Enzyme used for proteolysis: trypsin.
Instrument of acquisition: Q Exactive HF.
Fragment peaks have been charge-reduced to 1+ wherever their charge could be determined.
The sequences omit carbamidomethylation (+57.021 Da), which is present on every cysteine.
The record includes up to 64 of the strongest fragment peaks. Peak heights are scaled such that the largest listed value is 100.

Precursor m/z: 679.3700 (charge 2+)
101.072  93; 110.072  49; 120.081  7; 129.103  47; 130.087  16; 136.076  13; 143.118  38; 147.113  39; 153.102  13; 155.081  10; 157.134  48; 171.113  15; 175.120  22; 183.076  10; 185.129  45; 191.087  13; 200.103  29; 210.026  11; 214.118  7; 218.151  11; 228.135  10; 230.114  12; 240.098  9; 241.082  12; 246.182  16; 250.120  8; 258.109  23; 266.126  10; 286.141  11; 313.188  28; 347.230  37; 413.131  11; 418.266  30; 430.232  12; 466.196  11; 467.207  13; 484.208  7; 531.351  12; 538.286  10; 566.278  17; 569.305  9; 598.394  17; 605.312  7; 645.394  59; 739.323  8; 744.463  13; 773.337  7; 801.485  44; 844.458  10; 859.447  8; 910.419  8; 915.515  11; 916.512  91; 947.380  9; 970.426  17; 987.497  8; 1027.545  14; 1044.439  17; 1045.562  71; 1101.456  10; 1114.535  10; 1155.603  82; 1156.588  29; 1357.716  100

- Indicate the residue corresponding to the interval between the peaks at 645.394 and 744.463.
  A residue mass of 99.068, that of valine (V), matches the observed gap of 99.069.

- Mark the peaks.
  * 147.113 = y1
* 246.182 = y2
* 347.230 = y3
* 418.266 = y4
* 531.351 = y5
* 645.394 = y6
* 744.463 = y7
* 801.485 = y8
* 916.512 = y9
* 1045.562 = y10
* 185.129 = b2
* 313.188 = b3
* 129.103 = y1-18
* 130.087 = y1-17
* 1027.545 = y10-18
* 1155.603 = y11-18
* 1156.588 = y11-17
* 157.134 = a2
* 200.103 = int AQ
* 214.118 = int VN
* 228.135 = int NL
* 230.114 = int QE-28
* 240.098 = int QE-18
* 258.109 = int QE
* 101.072 = immonium Q

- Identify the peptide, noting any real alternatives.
  1) LAQEN(deam)GVNLATVK (0.99)

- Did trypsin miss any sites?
  Zero missed sites.